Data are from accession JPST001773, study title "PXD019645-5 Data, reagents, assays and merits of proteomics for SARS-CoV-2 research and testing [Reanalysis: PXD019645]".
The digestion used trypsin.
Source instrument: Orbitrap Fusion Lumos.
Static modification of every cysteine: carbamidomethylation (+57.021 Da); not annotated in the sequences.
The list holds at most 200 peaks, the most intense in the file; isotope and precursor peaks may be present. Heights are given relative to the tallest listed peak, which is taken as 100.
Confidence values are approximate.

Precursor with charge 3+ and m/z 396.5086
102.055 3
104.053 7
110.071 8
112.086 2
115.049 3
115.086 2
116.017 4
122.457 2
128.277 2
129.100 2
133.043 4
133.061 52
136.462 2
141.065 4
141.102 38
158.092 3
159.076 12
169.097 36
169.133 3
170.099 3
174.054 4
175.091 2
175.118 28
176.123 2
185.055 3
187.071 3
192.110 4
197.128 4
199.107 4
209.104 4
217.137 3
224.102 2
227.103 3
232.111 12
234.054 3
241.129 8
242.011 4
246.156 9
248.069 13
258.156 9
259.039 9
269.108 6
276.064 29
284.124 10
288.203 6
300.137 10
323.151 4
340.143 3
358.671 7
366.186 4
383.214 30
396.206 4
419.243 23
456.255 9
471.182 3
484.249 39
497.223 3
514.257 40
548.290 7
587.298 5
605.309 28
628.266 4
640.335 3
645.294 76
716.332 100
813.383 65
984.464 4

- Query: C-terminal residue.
  R = arginine.

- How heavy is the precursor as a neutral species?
  1186.504 Da, calculated as (m/z − 1.00728) × 3.

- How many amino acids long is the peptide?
  Residue count: 10.

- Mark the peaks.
  175.118: y1 +R, 246.156: y2 +A, 383.214: y3 +H, 192.110: y3^2, 514.257: y4 +M, 645.294: y5 +M, 323.151: y5^2, 716.332: y6 +A, 358.671: y6^2, 813.383: y7 +P, 276.064: b2 +DC, 158.092: y1-NH3, 366.186: y3-NH3, 497.223: y4-NH3, 628.266: y5-NH3, 248.069: a2, 141.102: int. PA-CO, 169.097: int. PA, 169.133: int. VP-CO, 197.128: int. VP, 209.104: int. HA, 269.108: int. MH, 300.137: int. PAM, 340.143: int. MHA, 471.182: int. AMMH, 104.053: M immonium, 110.071: H immonium, 112.086: R-NH3 immonium, 133.043: C(cam) immonium, 170.099: int. PA 13C, 176.123: y1 13C

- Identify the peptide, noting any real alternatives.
  DCVPAMMHAR
Conf.: almost certain, 99%